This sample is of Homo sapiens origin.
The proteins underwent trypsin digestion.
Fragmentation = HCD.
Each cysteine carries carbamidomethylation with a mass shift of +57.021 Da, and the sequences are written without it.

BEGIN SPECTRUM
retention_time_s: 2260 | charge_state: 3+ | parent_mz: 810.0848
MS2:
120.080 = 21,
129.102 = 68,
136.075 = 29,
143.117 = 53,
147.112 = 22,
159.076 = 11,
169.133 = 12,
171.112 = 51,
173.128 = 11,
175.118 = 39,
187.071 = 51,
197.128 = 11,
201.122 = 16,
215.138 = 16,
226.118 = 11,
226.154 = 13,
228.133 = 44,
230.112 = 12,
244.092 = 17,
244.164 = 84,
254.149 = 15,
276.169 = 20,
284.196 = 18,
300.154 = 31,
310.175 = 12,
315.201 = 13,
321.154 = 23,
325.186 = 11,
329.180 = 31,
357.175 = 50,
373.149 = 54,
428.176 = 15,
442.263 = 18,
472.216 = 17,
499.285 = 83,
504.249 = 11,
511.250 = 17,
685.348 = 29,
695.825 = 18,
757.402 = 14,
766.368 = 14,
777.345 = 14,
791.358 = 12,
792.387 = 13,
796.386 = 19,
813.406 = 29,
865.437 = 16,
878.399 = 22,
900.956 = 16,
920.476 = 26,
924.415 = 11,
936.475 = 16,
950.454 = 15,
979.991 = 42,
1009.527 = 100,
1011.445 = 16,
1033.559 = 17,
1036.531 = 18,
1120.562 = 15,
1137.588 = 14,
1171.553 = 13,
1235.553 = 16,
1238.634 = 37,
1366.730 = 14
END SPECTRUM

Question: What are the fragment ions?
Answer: 147.112 is y1 +K | 244.164 is y2 +P | 315.201 is y3 +A | 499.285 is y5 +PS | 685.348 is y7 +GE | 813.406 is y8 +Q | 1009.527 is y10 +PV | 1137.588 is y11 +Q | 1238.634 is y12 +T | 1366.730 is y13 +K | 757.402 is y14^2 +F | 865.437 is y16^2 +SE | 936.475 is y18^2 +AA | 979.991 is y19^2 +S | 1036.531 is y20^2 +I | 171.112 is b2 +GL | 228.133 is b3 +G | 357.175 is b4 +E | 900.956 is b18^2 | 129.102 is y1-18 | 226.154 is y2-18 | 796.386 is y8-17 | 1120.562 is y11-17 | 143.117 is a2 | 329.180 is a4 | 159.076 is int. SA | 169.133 is int. PV-28 | 173.128 is int. IS-28 | 187.071 is int. GE | 197.128 is int. PV | 201.122 is int. IS | 226.118 is int. QP | 230.112 is int. TQ | 276.169 is int. FK | 300.154 is int. LGE | 325.186 is int. QPV | 511.250 is int. PVQGE | 120.080 is F immonium

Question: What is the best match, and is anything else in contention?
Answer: GLGEISAASEFKTQPVQGEPSAPK [99%]